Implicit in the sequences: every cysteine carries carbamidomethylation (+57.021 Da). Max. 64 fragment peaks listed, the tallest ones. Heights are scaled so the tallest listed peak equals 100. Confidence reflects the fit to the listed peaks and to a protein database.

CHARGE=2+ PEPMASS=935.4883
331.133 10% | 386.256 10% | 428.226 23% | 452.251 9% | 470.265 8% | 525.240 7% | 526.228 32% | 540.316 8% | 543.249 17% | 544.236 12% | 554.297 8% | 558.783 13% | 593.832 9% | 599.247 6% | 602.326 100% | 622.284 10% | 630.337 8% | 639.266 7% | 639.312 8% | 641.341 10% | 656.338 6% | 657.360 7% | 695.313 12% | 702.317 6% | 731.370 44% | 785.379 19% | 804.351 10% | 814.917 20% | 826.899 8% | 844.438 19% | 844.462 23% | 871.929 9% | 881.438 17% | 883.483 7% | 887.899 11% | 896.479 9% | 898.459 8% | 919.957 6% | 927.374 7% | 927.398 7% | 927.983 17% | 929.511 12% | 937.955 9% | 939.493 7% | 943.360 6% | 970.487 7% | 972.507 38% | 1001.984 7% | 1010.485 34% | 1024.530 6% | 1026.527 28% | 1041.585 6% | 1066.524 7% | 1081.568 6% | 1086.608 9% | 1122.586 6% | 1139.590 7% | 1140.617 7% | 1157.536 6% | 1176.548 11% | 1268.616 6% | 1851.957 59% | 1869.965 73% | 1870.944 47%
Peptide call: QLWDIELQLEPQTTR, probability 99%
Modifications: none; Formula: C83H132N22O27; Theoretical neutral mass: 1868.9632 Da; Mass error: -0.6 ppm; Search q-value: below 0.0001; Species: Flavobacterium johnsoniae; Precursor neutral mass: 1868.962 Da; Order not fixed by the main ion series: Q1-L2, P11-R15
Fragment assignments: 602.326 [y5], 731.370 [y6], 844.462 [y7], 972.507 [y8], 814.917 [y13(2+)], 428.226 [b3], 543.249 [b4], 656.338 [b5], 785.379 [b6], 898.459 [b7], 1026.527 [b8], 1139.590 [b9], 525.240 [b4-H2O], 526.228 [b4-NH3], 639.312 [b5-NH3], 881.438 [b7-NH3], 1122.586 [b9-NH3], 1869.965 [p], 544.236 [WDIE internal]

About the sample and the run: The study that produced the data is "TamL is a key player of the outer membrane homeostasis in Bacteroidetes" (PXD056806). The sample was taken from Flavobacterium johnsoniae. Sample details: medium: CYE medium. Cleavage enzyme: trypsin. Instrument | timsTOF Pro.